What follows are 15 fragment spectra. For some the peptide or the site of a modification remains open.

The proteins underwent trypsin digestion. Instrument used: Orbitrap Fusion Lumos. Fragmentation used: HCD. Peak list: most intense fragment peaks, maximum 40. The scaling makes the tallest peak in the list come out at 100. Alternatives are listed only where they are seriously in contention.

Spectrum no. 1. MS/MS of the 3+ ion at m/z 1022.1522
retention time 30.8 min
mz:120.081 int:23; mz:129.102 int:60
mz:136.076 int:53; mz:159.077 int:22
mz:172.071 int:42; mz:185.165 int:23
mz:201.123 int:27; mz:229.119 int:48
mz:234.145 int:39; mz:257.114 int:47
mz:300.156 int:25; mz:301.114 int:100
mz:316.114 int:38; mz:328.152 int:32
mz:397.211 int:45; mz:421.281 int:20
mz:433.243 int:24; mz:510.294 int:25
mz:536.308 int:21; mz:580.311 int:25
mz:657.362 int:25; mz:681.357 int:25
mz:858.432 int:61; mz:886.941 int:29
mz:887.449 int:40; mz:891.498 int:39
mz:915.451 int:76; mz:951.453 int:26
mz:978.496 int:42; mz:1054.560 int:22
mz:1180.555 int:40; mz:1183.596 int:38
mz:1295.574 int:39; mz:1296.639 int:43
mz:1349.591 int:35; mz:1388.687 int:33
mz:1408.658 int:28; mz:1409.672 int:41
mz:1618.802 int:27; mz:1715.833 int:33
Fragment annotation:
120.081  F immonium
129.102  y1-H2O
136.076  Y immonium
159.077  GT internal
172.071  b2
201.123  LD-CO internal
229.119  LD internal
234.145  y2
300.156  GEL internal
301.114  b3
397.211  y3
421.281  PPIL internal
510.294  y4
536.308  PPILD internal
657.362  y5
858.432  y15++
978.496  y8
1180.555  y10
1295.574  y11
1349.591  b11
1408.658  y12
1409.672  y12 iso1
1618.802  y14
Candidate sequences:
#1 NGELEQD(cam)YKNTPPILDSDGTYFLYSK (15%)
#2 NGELE(cam)QDYKNTPPILDSDGTYFLYSK (10%)
#3 NGELEQDYK(cam)NTPPILDSDGTYFLYSK (10%)
Localization is not certain.

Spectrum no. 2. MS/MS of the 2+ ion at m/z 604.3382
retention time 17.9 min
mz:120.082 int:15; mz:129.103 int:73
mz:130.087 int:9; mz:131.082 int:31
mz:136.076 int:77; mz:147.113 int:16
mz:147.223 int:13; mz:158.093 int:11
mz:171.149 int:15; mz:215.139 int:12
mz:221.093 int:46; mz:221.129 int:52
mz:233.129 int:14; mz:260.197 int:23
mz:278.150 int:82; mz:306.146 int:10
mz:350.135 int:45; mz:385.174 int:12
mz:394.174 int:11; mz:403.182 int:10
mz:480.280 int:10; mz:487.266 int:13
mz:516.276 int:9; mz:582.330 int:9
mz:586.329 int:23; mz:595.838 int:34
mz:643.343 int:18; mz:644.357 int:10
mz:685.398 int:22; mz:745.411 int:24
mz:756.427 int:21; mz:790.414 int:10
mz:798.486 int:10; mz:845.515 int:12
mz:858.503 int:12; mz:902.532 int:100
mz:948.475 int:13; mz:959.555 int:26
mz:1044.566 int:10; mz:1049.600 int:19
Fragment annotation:
120.082  F immonium
129.103  y1-H2O
130.087  y1-NH3
147.113  y1
221.129  a2
260.197  y2
278.150  a3
306.146  b3
480.280  y9++
845.515  y7
902.532  y8
948.475  b9
959.555  y9
Candidate sequences:
#1 TFGGGTKLE(cam)IK (35%)
#2 TFGGGTK(cam)LEIK (25%)
#3 (cam)-TFGGGTKLEIK (5%)
Localization is not certain.

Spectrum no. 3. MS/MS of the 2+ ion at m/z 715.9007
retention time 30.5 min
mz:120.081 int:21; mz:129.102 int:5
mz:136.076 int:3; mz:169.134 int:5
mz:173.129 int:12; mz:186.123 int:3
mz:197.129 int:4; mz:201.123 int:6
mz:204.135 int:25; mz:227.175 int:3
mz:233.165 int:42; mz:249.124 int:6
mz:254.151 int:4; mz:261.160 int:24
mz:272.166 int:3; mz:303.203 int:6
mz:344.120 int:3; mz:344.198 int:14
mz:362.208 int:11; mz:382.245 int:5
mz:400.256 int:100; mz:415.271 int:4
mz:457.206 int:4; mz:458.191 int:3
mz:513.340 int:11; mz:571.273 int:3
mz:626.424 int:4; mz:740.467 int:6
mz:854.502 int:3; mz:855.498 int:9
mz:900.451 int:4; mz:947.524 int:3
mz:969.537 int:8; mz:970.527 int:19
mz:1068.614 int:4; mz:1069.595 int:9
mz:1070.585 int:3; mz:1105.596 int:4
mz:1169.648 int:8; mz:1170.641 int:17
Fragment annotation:
120.081  F immonium
129.102  y1-H2O
169.134  PV-CO internal
173.129  TV-CO internal
186.123  y2-H2O
197.129  PV internal
201.123  TV internal
204.135  y2
227.175  LL internal
233.165  a2
249.124  FT internal
254.151  PVG internal
261.160  b2
303.203  y3
344.198  b3-H2O
362.208  b3
382.245  y4-H2O
400.256  y4
458.191  DN(deam)NL internal
513.340  y5
626.424  y6
740.467  y7
855.498  y8
900.451  b8-H2O
970.527  y9
1069.595  y10
1170.641  y11
Candidate sequences:
#1 IFTVDN(deam)NLLPVGK (95%)
PTMs: deamidation on N6 | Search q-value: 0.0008

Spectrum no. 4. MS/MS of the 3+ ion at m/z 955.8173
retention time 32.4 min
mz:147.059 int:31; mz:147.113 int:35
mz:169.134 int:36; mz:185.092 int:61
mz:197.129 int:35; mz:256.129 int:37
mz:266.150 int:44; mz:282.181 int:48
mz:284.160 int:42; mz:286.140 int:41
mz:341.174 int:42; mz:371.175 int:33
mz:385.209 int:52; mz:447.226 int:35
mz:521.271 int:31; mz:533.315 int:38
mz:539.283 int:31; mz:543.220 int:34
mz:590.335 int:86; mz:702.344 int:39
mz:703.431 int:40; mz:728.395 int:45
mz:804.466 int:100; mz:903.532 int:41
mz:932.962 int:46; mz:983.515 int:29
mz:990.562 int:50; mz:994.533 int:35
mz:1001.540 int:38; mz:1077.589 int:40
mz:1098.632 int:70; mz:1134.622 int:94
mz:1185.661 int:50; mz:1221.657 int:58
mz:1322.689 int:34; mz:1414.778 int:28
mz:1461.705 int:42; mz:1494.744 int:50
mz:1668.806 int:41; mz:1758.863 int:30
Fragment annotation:
147.113  y1
169.134  PV-CO internal
185.092  b2-H2O
197.129  PV internal
256.129  b3-H2O
266.150  PSV-H2O internal
282.181  PLA internal
284.160  PSV internal
447.226  PSVY internal
533.315  y4
539.283  b6-H2O
590.335  y5
702.344  b7-H2O
703.431  y6
804.466  y7
903.532  y8
932.962  y18++
983.515  b10-H2O
990.562  y9
1001.540  b10
1077.589  y10
1134.622  y11
1668.806  y16
Candidate sequences:
#1 TTAPSVYPLAPVC(cam)GDTTGSSVTLGC(pam)LVK (40%)

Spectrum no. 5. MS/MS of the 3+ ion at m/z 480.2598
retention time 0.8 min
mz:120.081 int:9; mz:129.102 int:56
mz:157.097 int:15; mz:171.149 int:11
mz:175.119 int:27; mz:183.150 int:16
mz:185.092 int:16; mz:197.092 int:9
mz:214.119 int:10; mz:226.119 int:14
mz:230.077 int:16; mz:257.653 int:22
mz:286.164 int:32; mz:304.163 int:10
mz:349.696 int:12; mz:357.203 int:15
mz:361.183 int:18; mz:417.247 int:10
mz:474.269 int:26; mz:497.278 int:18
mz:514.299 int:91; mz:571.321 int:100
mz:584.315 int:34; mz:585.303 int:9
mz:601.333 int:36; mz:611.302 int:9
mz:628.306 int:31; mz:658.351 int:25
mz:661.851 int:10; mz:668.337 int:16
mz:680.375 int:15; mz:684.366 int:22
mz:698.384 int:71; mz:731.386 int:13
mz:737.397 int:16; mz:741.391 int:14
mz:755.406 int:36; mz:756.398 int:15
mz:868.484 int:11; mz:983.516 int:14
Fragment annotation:
157.097  PS-CO internal
175.119  y1
185.092  PS internal
197.092  b2-NH3
214.119  b2
257.653  y4++
304.163  y2
349.696  y6++
417.247  y3
514.299  y4
601.333  y5
628.306  b5
680.375  y6-H2O
698.384  y6
741.391  b6
983.516  y8
Candidate sequences:
#1 VNNKD(cam)LPSPIER (70%)

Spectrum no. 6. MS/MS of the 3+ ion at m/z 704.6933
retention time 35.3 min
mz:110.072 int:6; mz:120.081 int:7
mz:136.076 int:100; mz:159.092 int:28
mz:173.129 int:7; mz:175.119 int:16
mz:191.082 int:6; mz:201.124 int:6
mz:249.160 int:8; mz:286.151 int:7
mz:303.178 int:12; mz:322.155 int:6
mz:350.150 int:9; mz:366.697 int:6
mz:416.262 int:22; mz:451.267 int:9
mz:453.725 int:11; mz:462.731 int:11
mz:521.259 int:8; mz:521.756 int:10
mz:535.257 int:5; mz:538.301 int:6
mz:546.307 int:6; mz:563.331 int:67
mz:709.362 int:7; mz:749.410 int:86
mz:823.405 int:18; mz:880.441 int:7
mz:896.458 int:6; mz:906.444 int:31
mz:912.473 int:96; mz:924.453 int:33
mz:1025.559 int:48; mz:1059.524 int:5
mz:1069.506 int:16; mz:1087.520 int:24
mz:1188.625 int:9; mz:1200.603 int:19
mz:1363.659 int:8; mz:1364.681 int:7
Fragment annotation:
110.072  H immonium
120.081  F immonium
136.076  Y immonium
159.092  W immonium
173.129  a2
175.119  y1
201.124  b2
286.151  y2-NH3
303.178  y2
322.155  YW-CO internal
350.150  YW internal
366.697  y5-NH3++
416.262  y3
451.267  b4
453.725  b9-H2O++
462.731  b9++
535.257  b10-H2O++
538.301  b5
546.307  y4-NH3
563.331  y4
709.362  b7
749.410  y5
823.405  b8
896.458  a9
906.444  b9-H2O
912.473  y6
924.453  b9
1025.559  y7
1059.524  a10
1069.506  b10-H2O
1087.520  b10
1188.625  y8
1200.603  b11
1363.659  b12
Candidate sequences:
#1 SLLHSNGNTYLYWFLQR (99%)
PTMs: none | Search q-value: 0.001

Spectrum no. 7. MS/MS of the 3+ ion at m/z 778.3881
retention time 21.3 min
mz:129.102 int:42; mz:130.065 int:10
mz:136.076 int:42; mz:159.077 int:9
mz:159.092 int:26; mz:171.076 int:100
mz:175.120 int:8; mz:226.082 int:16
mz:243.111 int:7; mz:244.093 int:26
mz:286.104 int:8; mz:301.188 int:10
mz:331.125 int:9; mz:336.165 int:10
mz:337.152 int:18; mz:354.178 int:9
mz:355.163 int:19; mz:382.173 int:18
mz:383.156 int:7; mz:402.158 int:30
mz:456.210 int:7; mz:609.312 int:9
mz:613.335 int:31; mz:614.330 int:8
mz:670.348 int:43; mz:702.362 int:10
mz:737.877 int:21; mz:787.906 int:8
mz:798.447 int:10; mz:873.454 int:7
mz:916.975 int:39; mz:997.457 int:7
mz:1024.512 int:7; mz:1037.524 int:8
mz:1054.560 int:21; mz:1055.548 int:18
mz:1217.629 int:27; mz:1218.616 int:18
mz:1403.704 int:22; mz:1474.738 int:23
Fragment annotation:
129.102  y1-H2O
136.076  Y immonium
159.077  b2
159.092  W immonium
244.093  QD internal
331.125  SQD internal
402.158  b4
609.312  y10++
613.335  y6
702.362  y11++
737.877  y12++
798.447  y7
873.454  y15++
916.975  y16++
1037.524  y9-NH3
1054.560  y9
1217.629  y10
1403.704  y11
1474.738  y12
Candidate sequences:
#1 ASQDVSTAVAWYQQK(cam)PGQSPK (20%)
#2 ASQDVSTAVAWYQQKPGQSPK(cam) (15%)
Localization is not certain.

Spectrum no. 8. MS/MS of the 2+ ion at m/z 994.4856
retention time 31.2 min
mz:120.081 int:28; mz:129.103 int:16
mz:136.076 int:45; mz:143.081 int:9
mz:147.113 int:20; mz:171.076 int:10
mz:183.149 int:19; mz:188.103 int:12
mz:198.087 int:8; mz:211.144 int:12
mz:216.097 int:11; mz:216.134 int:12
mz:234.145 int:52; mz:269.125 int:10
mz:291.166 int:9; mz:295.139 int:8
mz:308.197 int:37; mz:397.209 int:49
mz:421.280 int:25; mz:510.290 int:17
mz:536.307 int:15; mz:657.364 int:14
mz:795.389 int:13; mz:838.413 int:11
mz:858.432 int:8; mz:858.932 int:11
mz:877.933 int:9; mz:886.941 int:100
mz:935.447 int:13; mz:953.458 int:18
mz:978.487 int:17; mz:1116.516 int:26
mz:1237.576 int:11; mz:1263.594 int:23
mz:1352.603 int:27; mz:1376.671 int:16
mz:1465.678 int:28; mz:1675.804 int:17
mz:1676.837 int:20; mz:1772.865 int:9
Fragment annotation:
120.081  F immonium
129.103  y1-H2O
136.076  Y immonium
147.113  y1
183.149  PI-CO internal
188.103  a2
198.087  b2-H2O
211.144  PI internal
216.097  b2
216.134  y2-H2O
234.145  y2
295.139  b3-H2O
308.197  PPI internal
397.209  y3
421.280  PPIL internal
510.290  y4
536.307  PPILD internal
657.364  y5
838.413  y14++
877.933  y15-H2O++
886.941  y15++
978.487  y8
1237.576  y10
1352.603  y11
1465.678  y12
1675.804  y14
1772.865  y15
Candidate sequences:
#1 NTPPILDSD(cam)GTYFLYSK (70%)

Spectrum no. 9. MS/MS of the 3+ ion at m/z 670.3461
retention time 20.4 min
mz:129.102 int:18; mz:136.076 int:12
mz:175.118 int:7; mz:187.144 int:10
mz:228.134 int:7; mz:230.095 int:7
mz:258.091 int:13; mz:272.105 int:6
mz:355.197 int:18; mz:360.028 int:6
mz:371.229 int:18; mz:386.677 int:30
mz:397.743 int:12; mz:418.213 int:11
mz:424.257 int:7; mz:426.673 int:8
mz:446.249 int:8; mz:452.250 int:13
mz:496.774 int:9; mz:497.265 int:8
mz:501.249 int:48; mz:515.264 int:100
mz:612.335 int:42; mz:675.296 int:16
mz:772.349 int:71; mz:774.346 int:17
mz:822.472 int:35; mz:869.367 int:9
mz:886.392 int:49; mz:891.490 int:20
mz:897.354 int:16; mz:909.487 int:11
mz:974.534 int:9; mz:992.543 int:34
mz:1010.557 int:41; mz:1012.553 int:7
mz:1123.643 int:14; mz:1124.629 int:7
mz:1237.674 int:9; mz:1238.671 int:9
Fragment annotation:
129.102  y1-H2O
228.134  IN internal
230.095  PC(cam)-CO internal
258.091  PC(cam) internal
272.105  PC(pam) internal
355.197  b7++
371.229  b3
386.677  y6++
418.213  y3
446.249  b9-H2O++
452.250  PSGPI internal
496.774  b10-H2O++
497.265  b10-NH3++
515.264  y4
612.335  b6
675.296  y5
772.349  y6
822.472  b8
869.367  y7-NH3
886.392  y7
891.490  b9-H2O
992.543  b10-H2O
1010.557  b10
1123.643  b11
1237.674  b12
1238.671  b12 iso1
Candidate sequences:
#1 KLEPSGPISTINPC(cam)PPC(pam)K (75%)

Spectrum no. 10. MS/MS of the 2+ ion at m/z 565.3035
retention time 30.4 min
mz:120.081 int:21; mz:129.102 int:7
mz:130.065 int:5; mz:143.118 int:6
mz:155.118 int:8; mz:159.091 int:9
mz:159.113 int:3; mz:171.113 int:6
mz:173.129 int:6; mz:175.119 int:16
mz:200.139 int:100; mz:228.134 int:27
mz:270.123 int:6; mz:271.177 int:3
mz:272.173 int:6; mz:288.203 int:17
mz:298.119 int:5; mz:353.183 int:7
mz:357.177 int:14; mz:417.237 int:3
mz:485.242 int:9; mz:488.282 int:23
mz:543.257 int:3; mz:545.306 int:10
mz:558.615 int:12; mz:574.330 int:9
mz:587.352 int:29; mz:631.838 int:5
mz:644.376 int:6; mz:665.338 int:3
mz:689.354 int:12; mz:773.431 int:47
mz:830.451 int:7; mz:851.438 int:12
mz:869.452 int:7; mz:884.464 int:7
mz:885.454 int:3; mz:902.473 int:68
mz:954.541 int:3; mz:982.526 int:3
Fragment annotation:
143.118  VA-CO internal
159.091  W immonium
171.113  VA internal
175.119  y1
200.139  a2
228.134  b2
271.177  y2-NH3
288.203  y2
357.177  b3
488.282  y4
543.257  b4
587.352  y5
773.431  y6
884.464  y7-H2O
885.454  y7-NH3
902.473  y7
Candidate sequences:
#1 (cam)-GLEWVAEIR (70%)

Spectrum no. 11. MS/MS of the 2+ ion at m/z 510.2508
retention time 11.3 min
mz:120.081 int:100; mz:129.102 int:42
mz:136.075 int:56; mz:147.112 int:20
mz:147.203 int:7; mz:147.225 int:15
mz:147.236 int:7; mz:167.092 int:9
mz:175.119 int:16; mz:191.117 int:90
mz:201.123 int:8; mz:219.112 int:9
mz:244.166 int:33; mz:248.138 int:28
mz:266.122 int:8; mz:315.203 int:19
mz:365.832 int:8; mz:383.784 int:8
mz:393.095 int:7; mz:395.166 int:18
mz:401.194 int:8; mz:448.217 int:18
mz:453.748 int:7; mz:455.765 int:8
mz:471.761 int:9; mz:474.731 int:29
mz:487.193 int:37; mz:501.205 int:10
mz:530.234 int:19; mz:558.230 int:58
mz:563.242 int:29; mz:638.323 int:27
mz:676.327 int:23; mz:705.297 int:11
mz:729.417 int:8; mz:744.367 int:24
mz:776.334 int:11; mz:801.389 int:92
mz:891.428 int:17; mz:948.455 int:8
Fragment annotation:
120.081  F immonium
129.102  y1-H2O
136.075  Y immonium
147.112  y1
191.117  a2
219.112  b2
244.166  y2
266.122  H(cam)A internal
315.203  y3
395.166  EH(cam)A internal
401.194  y6++
474.731  y7++
487.193  YEH(cam) internal
558.230  YEH(cam)A internal
638.323  y5
705.297  b5
776.334  b6
801.389  y6
948.455  y7
Candidate sequences:
#1 AFYEH(cam)APK (50%)
#2 AFYE(cam)HAPK (25%)
Localization is not certain.

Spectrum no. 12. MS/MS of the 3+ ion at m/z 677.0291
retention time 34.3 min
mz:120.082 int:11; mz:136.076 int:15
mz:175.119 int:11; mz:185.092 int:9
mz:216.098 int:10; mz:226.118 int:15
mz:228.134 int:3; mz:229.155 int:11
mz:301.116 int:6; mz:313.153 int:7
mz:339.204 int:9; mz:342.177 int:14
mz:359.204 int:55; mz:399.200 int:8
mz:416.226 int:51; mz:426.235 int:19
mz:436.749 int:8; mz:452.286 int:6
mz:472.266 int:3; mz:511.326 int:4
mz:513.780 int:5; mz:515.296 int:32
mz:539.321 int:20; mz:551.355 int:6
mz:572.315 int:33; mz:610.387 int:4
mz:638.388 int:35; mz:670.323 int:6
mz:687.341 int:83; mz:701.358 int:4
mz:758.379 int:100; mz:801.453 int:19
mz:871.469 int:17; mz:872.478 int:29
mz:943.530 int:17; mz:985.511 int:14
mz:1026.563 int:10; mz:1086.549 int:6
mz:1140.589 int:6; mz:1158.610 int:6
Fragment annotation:
136.076  Y immonium
175.119  y1
185.092  b2
216.098  TN internal
226.118  PQ internal
228.134  NL internal
301.116  AD(cam)G internal
313.153  b3
339.204  PQL internal
342.177  y3-NH3
359.204  y3
426.235  b4
452.286  PQLL internal
511.326  a5
515.296  y5
539.321  b5
551.355  PQLLV internal
638.388  b6
670.323  y6-NH3
687.341  y6
758.379  y7
801.453  b7
871.469  y8
872.478  b8
943.530  b9
985.511  y9
1026.563  b10-H2O
1086.549  y10
1140.589  b11-H2O
1158.610  b11
Candidate sequences:
#1 SPQLLVYAATNLAD(cam)GVPSR (30%)

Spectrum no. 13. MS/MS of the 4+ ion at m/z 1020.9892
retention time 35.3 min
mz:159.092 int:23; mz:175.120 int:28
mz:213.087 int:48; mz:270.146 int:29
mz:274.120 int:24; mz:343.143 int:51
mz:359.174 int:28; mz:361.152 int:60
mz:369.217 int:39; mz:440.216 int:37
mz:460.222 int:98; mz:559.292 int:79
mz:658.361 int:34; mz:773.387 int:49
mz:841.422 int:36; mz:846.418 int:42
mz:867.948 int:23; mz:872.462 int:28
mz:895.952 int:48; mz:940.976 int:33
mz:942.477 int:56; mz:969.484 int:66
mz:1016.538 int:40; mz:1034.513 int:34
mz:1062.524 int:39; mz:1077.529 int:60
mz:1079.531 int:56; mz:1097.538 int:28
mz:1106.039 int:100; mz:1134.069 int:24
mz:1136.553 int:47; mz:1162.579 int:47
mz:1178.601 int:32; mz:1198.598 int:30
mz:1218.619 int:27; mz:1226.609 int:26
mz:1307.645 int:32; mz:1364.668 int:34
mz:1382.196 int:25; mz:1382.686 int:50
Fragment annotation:
159.092  W immonium
175.120  y1
213.087  DP internal
274.120  SW internal
343.143  b3-H2O
359.174  C(cam)VV internal
361.152  b3
440.216  PDVQ internal
460.222  b4
559.292  b5
658.361  b6
773.387  b7
841.422  y7
846.418  y14++
872.462  b8
895.952  y15++
942.477  y8
969.484  y16++
1062.524  y17++
1079.531  y9
1097.538  y18-NH3++
1106.039  y18++
1162.579  y19++
1178.601  y10
1226.609  y20++
1364.668  y11
1382.196  y23++
1382.686  y23++ iso1
Candidate sequences:
#1 VTC(cam)VVVDVSEDDPDVQISWFVNNVE(cam)VHTAQTQTHR (55%)
#2 VTC(cam)VVVDVSEDDPDVQISWFVNNVEVH(cam)TAQTQTHR (15%)
Localization is not certain.

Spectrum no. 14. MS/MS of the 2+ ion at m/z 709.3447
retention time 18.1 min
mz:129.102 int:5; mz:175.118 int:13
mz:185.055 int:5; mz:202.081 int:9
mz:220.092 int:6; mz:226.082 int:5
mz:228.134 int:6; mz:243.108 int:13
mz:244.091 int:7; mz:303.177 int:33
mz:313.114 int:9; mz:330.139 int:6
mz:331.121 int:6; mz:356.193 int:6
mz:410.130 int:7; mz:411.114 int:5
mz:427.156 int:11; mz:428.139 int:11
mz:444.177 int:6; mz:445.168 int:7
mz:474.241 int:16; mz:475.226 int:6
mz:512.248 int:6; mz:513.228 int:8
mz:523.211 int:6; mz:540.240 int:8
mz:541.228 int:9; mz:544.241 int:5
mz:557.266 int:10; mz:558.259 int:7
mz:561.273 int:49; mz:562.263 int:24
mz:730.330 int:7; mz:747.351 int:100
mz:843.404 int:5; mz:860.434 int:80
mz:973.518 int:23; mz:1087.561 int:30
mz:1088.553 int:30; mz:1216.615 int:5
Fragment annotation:
175.118  y1
185.055  b2-NH3
202.081  b2
228.134  NL internal
243.108  NQ internal
244.091  NQ(deam) internal
303.177  y2
313.114  b3-H2O
331.121  b3
427.156  b4-H2O
428.139  b4-NH3
445.168  b4
474.241  y4
540.240  b5-H2O
541.228  b5-NH3
544.241  y5-NH3
561.273  y5
730.330  y6-NH3
747.351  y6
843.404  y7-NH3
860.434  y7
973.518  y8
1087.561  y9
Candidate sequences:
#1 SNQ(deam)NLLWSGNQR (50%)
#2 SNQN(deam)LLWSGNQR (45%)
#3 SN(deam)QNLLWSGNQR (5%)
Localization is not certain.

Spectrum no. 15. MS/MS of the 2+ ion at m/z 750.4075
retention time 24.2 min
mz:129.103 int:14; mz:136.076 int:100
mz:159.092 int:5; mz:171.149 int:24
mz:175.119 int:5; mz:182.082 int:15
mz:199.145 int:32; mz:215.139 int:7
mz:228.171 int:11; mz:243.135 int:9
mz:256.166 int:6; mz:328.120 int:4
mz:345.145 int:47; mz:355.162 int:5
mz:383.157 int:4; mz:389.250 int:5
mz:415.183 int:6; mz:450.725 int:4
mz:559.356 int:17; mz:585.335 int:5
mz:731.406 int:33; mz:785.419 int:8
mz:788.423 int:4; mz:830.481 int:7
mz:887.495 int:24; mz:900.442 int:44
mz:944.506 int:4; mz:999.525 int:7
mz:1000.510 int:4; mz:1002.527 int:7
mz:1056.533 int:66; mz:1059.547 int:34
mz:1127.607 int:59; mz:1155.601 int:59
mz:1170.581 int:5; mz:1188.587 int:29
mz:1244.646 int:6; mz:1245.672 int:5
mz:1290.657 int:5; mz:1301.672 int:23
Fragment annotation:
171.149  a2
175.119  y1
199.145  b2
389.250  y3
415.183  IED(cam) internal
559.356  y5
731.406  y7
830.481  y8
887.495  y9
1059.547  y10
1170.581  y11-H2O
1188.587  y11
1301.672  y12
Candidate sequences:
#1 VVIED(cam)GVGDAVLTR (40%)
#2 VVIEDGVGD(cam)AVLTR (30%)
#3 VVIE(cam)DGVGDAVLTR (5%)
Localization is not certain.